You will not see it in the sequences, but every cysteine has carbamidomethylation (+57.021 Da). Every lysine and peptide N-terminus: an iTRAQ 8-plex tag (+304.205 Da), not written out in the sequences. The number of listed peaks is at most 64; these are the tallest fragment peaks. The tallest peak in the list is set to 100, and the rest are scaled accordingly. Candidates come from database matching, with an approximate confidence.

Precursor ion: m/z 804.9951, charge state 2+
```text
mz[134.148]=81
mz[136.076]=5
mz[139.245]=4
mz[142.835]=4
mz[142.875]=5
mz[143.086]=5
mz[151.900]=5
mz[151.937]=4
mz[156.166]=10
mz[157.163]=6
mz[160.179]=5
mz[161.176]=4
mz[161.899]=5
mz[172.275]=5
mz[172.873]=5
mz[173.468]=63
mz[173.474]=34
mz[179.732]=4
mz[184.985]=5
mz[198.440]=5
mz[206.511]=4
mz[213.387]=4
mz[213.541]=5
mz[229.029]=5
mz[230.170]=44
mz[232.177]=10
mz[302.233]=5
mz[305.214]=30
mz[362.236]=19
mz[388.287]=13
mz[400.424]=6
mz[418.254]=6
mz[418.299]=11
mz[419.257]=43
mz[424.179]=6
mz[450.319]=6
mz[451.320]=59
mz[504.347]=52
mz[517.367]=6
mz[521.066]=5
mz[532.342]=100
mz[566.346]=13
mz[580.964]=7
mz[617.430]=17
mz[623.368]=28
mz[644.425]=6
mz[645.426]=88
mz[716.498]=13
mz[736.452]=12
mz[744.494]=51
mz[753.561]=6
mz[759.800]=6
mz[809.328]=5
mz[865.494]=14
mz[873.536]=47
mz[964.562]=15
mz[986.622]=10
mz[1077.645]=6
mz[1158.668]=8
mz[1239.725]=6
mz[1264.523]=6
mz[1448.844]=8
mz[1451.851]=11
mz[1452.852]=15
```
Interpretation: GGLIVELGDK
Match confidence: 0.99
PTMs: only the fixed ones
Bond coverage: 9 of 9
Precursor neutral mass: 1607.976 Da
Residues the ladder does not order: none
Annotation:
mz,ion
305.214,tag ion
362.236,b1
419.257,b2
451.320,y1
504.347,a3
532.342,b3
566.346,y2
617.430,a4
623.368,y3
645.426,b4
716.498,a5
736.452,y4
744.494,b5
865.494,y5
873.536,b6
964.562,y6
986.622,b7
1077.645,y7
1158.668,b9

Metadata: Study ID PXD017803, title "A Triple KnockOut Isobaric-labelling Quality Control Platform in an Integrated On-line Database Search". Sample species: Saccharomyces cerevisiae. Digestion of the proteins employed trypsin. Fragmentation by HCD.